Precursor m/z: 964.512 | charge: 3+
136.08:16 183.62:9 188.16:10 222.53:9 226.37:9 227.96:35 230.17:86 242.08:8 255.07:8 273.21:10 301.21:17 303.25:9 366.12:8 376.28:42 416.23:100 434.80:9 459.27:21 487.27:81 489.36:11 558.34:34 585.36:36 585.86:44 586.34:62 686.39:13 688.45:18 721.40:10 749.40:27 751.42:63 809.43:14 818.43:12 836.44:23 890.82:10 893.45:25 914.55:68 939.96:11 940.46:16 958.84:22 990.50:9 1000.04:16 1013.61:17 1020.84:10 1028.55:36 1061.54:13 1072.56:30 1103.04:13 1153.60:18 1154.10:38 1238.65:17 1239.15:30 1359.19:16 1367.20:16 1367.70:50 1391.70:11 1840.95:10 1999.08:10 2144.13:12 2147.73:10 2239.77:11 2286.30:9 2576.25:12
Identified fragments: 136.08 -> imm Y, 230.17 -> whole tag, 273.21 -> a1, 301.21 -> b1, 376.28 -> y1, 416.23 -> b2, 459.27 -> a3, 487.27 -> b3, 489.36 -> y2, 558.34 -> a4, 585.36 -> y8++, 585.86 -> y8++ iso1, 586.34 -> b4, 686.39 -> y10++, 688.45 -> y4, 749.40 -> b5, 818.43 -> b6-H2O, 836.44 -> b6, 893.45 -> b7, 914.55 -> y6, 990.50 -> b8, 1061.54 -> b9
Peptide: [TMT6plex]-ADAVYSGPALTDESDRVPEAQLK[TMT6plex] with an M+1 precursor - 0.55

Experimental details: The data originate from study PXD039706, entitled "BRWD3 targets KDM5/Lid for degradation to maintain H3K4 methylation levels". The biological material was derived from Drosophila melanogaster. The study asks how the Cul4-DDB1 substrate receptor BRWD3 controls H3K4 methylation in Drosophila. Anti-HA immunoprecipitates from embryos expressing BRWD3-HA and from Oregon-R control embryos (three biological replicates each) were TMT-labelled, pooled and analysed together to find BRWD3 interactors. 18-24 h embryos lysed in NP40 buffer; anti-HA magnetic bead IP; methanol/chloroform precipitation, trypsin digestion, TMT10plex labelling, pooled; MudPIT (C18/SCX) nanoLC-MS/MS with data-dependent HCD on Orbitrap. Conditions of this sample: material: embryos; time: 18-24 h after egg laying; extract: anti-HA immunoprecipitation; mixed conditions: BRWD3-HA IP and Oregon-R control IP, 3 replicates each. Enzyme: trypsin. Recorded with HCD fragmentation (instrument: Orbitrap Fusion).